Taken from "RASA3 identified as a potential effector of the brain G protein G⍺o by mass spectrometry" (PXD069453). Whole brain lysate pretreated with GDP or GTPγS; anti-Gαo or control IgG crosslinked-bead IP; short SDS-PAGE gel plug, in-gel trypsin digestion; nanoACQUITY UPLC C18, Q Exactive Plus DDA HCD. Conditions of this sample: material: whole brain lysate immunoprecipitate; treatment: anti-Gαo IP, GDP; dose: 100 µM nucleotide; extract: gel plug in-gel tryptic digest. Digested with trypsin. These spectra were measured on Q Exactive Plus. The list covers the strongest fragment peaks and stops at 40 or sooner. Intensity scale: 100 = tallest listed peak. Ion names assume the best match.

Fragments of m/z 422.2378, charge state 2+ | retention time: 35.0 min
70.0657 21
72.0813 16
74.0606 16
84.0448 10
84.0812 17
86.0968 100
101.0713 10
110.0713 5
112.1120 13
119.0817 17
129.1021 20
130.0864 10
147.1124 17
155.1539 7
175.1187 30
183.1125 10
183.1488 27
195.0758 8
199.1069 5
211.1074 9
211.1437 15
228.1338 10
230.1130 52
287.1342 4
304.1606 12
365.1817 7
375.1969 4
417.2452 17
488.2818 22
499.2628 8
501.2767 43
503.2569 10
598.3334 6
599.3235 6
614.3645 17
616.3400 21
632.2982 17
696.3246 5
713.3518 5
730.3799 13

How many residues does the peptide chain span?
Length: 7 residues.

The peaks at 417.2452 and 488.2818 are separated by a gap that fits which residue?
Gap 71.0366: alanine (A), residue mass 71.0371.

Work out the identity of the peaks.
175.1187 y(1)
304.1606 y(2)
417.2452 y(3)
488.2818 y(4)
616.3400 y(5)
730.3799 y(6)
228.1338 b(2)
287.1342 y(2)-NH3
598.3334 y(5)-H2O
713.3518 y(6)-NH3
211.1074 b(2)-NH3
84.0448 imm E-H2O
86.0968 imm L/I
101.0713 imm Q

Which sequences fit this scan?
LNQAIER (confidence 99%)

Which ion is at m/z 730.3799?
The m/z 730.3799 peak is y(6), meaning the last 6 residues (NQAIER), charge 1+.

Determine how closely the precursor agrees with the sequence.
The calculated m/z is 422.2378, so the error is 0.0 ppm.

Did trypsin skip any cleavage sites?
No missed cleavages.

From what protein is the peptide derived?
Nuclear distribution protein nudE homolog 1 (Nde1, Q9CZA6), residues 142 to 148 (shared; other genes: 1).